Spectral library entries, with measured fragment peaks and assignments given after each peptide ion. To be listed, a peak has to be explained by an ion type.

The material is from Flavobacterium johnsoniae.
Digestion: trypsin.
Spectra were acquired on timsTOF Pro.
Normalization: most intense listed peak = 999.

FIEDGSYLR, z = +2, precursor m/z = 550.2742
233.163 Th, 70 [a2]
261.157 Th, 12 [b2]
288.198 Th, 13 [y2]
362.206 Th, 15 [a3]
372.192 Th, 11 [b3-H2O]
434.236 Th, 13 [y3-NH3]
451.265 Th, 53 [y3]
538.298 Th, 42 [y4]
595.320 Th, 280 [y5]
710.345 Th, 263 [y6]
821.376 Th, 67 [y7-H2O]
822.364 Th, 50 [y7-NH3]
839.389 Th, 999 [y7]
952.475 Th, 91 [y8]
Match probability: 99%

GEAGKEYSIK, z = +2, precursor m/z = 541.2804
347.230 Th, 17 [y3]
443.226 Th, 30 [b5]
448.246 Th, 52 [y8++]
459.228 Th, 35 [b9-H2O++]
503.762 Th, 34 [y9-H2O++]
510.296 Th, 55 [y4]
532.278 Th, 17 [precursor-H2O++]
544.273 Th, 18 [a6]
554.254 Th, 44 [b6-H2O]
572.272 Th, 13 [b6]
621.333 Th, 12 [y5-H2O]
639.341 Th, 19 [y5]
767.429 Th, 35 [y6]
804.347 Th, 40 [b8-H2O]
806.441 Th, 14 [y7-H2O]
824.452 Th, 189 [y7]
895.484 Th, 91 [y8]
917.430 Th, 33 [b9-H2O]
935.439 Th, 18 [b9]
1081.554 Th, 999 [precursor]
Match probability: 99%

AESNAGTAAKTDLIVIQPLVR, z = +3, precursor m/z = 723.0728
288.120 Th, 89 [b3]
341.216 Th, 68 [internal VIQ]
363.234 Th, 59 [y6++]
412.775 Th, 87 [y7++]
456.176 Th, 59 [b5-NH3]
467.299 Th, 91 [y4-NH3]
473.202 Th, 150 [b5]
484.324 Th, 999 [y4]
513.195 Th, 46 [b6-NH3]
550.259 Th, 65 [b12-H2O++]
607.300 Th, 120 [b13-NH3++]
612.380 Th, 493 [y5]
672.353 Th, 81 [b14++]
702.308 Th, 87 [b8]
708.440 Th, 53 [y6-NH3]
712.878 Th, 182 [b15-H2O++]
725.466 Th, 163 [y6]
733.448 Th, 85 [y13++]
768.973 Th, 86 [y14++]
773.346 Th, 135 [b9]
824.529 Th, 462 [y7]
848.019 Th, 268 [y16++]
848.516 Th, 314 [y16++ isotope]
940.541 Th, 91 [y18++]
984.060 Th, 575 [y19++]
1050.702 Th, 78 [y9]
1117.509 Th, 81 [b12]
1230.609 Th, 49 [b13]
Match probability: 99%